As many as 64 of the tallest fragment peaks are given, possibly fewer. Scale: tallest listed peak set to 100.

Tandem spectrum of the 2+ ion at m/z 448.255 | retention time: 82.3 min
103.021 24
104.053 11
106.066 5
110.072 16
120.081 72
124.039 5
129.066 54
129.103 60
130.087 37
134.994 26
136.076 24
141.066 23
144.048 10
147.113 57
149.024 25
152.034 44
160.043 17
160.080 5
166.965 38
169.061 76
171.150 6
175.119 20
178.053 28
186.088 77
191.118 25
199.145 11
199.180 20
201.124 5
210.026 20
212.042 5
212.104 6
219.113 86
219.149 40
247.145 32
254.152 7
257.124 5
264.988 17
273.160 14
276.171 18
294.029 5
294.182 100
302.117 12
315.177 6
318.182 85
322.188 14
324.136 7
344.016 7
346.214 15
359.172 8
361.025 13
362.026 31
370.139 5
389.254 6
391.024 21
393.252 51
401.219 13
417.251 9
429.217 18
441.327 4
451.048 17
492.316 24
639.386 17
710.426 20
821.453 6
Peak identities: 294.182 -> y2; 318.182 -> internal AFV; 186.088 -> b2; 169.061 -> b2-NH3; 120.081 -> imm F; 129.103 -> y1-H2O; 147.113 -> y1; 393.252 -> y3; 130.087 -> y1-NH3; 492.316 -> y4; 710.426 -> y6; 276.171 -> y2-H2O; 639.386 -> y5; 346.214 -> internal FVV; 417.251 -> internal AFVV; 821.453 -> y7-NH3; 257.124 -> b3
Suggested sequence: GQAFVVFK, 0.99
Modified residues: none
Elemental formula: C44H66N10O10
Calculated monoisotopic mass: 894.4963 Da
Explained intensity: 46%
Source protein: U1 small nuclear ribonucleoprotein A, putative (IscW_ISCW018537, B7PQ08)
Taxon: Ixodes scapularis
Neutral mass: 894.495 Da
Residues the ladder does not order: G1-Q2

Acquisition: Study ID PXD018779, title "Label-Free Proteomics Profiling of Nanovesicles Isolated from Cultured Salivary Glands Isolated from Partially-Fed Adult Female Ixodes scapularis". The sample analysed here came from Ixodes scapularis. Experimental condition: material: salivary gland extracellular vesicles; time: partially fed adult female, 24 hours ex vivo culture; medium: L15C300 vesicle-free medium; extract: sucrose gradient vesicle fraction. Protease: trypsin. MS instrument: Q Exactive HF.